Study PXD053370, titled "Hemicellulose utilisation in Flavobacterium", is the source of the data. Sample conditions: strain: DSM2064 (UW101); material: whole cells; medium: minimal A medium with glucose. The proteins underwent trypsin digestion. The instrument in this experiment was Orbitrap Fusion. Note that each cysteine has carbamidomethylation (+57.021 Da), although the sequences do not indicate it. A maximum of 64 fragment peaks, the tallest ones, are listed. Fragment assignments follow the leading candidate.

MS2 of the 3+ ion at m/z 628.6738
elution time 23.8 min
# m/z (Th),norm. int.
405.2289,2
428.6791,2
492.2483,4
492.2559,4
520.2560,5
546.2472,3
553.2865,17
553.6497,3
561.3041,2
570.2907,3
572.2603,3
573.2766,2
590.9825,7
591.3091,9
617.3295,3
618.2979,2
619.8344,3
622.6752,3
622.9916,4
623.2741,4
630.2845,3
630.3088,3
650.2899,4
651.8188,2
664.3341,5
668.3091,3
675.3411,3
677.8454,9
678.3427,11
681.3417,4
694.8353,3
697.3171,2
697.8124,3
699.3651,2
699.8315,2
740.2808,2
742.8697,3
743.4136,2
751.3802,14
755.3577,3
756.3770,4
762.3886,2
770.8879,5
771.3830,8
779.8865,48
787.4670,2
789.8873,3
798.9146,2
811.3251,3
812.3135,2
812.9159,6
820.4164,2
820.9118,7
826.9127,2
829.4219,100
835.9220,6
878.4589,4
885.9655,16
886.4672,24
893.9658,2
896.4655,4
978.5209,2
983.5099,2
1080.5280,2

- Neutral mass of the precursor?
  1883.000 Da [(m/z − 1.00728) × 3].

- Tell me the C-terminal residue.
  Lysine, symbol K.

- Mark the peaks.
  681.34 -> y5 | 405.23 -> y6++ | 896.47 -> y7 | 983.51 -> y8 | 492.26 -> y8++ | 677.85 -> y11++ | 751.38 -> y12++ | 779.89 -> y13++ | 829.42 -> y14++ | 553.29 -> y14+++ | 885.97 -> y15++ | 590.98 -> y15+++ | 787.47 -> b7 | 812.92 -> b14++ | 878.46 -> y7-H2O | 1080.53 -> y9-NH3 | 742.87 -> y12-NH3++ | 770.89 -> y13-H2O++ | 771.38 -> y13-NH3++ | 820.42 -> y14-H2O++ | 820.91 -> y14-NH3++ | 622.68 -> p-H2O+++ | 622.99 -> p-NH3+++ | 678.34 -> y11++ M+1 | 886.47 -> y15++ M+1

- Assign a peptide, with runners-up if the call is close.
  IIVGFKENSSKEEYLK (prob. 0.99)